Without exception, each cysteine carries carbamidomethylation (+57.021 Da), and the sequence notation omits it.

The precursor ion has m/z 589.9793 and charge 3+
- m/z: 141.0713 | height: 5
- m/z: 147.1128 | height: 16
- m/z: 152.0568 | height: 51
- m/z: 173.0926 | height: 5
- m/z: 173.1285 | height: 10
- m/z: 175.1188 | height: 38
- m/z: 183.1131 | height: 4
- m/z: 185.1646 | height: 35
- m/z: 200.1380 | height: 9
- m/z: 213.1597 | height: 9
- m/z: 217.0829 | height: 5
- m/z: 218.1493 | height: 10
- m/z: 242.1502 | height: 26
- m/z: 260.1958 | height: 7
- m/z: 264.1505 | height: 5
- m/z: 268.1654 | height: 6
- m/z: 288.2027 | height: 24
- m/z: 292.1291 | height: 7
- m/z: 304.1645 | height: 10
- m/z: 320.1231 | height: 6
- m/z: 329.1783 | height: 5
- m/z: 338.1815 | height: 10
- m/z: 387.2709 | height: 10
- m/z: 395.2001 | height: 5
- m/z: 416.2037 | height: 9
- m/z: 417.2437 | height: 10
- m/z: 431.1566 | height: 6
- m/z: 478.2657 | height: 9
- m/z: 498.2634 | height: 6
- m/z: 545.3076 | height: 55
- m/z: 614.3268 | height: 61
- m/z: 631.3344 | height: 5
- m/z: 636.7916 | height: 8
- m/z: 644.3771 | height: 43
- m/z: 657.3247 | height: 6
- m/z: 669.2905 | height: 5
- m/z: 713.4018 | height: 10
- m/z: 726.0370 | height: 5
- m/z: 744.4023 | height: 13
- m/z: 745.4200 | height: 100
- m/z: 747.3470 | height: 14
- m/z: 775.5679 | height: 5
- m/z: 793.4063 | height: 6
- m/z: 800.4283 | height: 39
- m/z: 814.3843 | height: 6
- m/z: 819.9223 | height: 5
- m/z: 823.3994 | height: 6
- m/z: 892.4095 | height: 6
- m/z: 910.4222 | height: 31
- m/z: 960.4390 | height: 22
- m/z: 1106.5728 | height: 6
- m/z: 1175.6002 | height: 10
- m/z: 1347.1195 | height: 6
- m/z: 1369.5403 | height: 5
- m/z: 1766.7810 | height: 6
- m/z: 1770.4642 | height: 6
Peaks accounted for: 175.1188 [y1]; 242.1502 [b2]; 264.1505 [y4-H2O^2]; 288.2027 [y2]; 417.2437 [y3]; 545.3076 [y4]; 644.3771 [y5]; 745.4200 [y6]; 823.3994 [b7]; 892.4095 [b8-H2O]; 910.4222 [b8]; 1175.6002 [y10]
Leading candidate: IQLTHDDSITVQELR
Match probability: 0.99
Modified residues: none
Precursor mass error: -0.1 ppm
Share of listed intensity explained: 42%
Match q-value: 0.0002
Protein: Cathepsin F (tag-196, O16454)
Observed mass: 1766.916 Da
Residues the ladder does not order: I1-Q2, L3-H5

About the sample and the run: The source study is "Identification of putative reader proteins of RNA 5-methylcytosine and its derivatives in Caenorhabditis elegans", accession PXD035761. Material from Caenorhabditis elegans was analysed. Protein digestion was performed with trypsin. Which instrument? Q Exactive. The peak lists were processed by MaxQuant, which moves fragments of known charge to their 1+ m/z.